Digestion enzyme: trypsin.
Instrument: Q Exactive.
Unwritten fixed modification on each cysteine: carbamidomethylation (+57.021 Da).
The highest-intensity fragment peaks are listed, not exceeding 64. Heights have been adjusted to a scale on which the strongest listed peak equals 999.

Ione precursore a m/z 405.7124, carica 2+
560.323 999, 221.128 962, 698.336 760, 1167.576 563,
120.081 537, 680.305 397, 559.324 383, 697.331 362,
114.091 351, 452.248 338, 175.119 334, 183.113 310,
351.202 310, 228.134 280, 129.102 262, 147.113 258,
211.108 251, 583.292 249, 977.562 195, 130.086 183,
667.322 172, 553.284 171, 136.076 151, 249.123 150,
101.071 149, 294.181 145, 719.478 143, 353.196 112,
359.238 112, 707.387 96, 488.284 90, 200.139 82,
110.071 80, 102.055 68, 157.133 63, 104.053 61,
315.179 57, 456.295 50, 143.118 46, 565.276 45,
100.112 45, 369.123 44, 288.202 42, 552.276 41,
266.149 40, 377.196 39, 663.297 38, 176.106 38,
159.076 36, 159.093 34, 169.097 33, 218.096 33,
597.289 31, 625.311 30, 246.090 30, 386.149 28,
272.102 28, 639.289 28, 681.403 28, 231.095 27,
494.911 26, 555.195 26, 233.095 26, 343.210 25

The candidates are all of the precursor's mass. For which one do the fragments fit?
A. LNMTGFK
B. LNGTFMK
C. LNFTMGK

A
Totals of matched b and y ions: 7 for A, 4 for B and 4 for C.

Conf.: near certain
Ions assigned: 147.113 is y1, 294.181 is y2, 351.202 is y3, 452.248 is y4, 583.292 is y5, 697.331 is y6, 228.134 is b2, 129.102 is y1-H2O, 130.086 is y1-NH3, 565.276 is y5-H2O, 680.305 is y6-NH3, 211.108 is b2-NH3, 200.139 is a2, 104.053 is immonium M, 120.081 is immonium F